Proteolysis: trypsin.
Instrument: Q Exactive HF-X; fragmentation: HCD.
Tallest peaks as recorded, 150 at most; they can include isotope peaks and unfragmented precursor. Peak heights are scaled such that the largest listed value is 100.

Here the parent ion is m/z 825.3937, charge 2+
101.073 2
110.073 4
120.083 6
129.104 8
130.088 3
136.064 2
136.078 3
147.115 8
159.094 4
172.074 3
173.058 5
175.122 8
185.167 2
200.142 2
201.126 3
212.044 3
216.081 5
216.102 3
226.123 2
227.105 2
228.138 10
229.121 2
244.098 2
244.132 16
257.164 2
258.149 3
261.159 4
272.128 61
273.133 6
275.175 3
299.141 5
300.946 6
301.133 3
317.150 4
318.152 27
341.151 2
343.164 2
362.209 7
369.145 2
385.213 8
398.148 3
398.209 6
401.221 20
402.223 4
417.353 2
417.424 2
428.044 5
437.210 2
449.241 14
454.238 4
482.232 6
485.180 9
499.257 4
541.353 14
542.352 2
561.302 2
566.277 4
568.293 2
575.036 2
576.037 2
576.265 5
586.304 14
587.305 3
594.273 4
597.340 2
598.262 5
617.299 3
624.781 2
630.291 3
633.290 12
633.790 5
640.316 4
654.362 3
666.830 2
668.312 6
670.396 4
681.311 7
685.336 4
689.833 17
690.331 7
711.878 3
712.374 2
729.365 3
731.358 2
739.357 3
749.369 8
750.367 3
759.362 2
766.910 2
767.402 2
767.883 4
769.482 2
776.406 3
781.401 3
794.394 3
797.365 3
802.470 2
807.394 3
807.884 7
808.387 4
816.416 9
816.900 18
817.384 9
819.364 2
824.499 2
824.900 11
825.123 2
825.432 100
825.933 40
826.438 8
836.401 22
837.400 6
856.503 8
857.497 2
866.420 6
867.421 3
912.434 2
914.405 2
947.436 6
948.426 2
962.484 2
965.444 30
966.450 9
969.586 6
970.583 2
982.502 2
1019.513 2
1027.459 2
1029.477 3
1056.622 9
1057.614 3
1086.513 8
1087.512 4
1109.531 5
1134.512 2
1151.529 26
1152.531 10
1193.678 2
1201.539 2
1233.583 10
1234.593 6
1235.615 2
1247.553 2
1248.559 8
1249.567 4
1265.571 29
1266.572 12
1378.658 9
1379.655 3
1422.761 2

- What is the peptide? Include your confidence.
  DGVLNWESYHSSQK
Estimated confidence: 99%

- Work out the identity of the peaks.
  101.07: Imm-Q; 110.07: Imm-H; 129.10: y1-H2O; 130.09: y1-NH3; 136.08: Imm-Y; 147.12: y1; 159.09: Imm-W; 173.06: b2; 200.14: int LN-CO; 216.10: int SQ; 228.14: int LN; 244.13: a3; 257.16: y2-H2O; 258.15: y2-NH3; 272.13: b3; 273.13: b3 iso1; 275.18: y2; 301.13: int NW; 362.21: y3; 385.21: b4; 449.24: y4; 482.23: b5-NH3; 499.26: b5; 568.29: y5-H2O; 576.27: y9 2+; 586.30: y5; 587.31: y5 iso1; 624.78: y10-NH3 2+; 633.29: y10 2+; 633.79: y10 2+ iso1; 668.31: b6-NH3; 685.34: b6; 689.83: y11 2+; 690.33: y11 2+ iso1; 731.36: y6-H2O; 749.37: y6; 750.37: y6 iso1; 759.36: y13-NH3 2+; 767.88: y13 2+; 836.40: y7; 837.40: y7 iso1; 947.44: y8-H2O; 948.43: y8-NH3; 965.44: y8; 966.45: y8 iso1; 1151.53: y9; 1152.53: y9 iso1; 1201.54: b10; 1247.55: y10-H2O; 1265.57: y10; 1266.57: y10 iso1; 1378.66: y11; 1379.66: y11 iso1

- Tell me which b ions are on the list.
  b2, b3, b4, b5, b6 and b10.

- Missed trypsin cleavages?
  Missed sites: 0.

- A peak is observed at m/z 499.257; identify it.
  mz=499.257; ion=b5; description=the first 5 residues (DGVLN), charge 1+

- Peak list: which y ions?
  y1, y2, y3, y4, y5, y6, y7, y8, y9, y10, y11 and y13.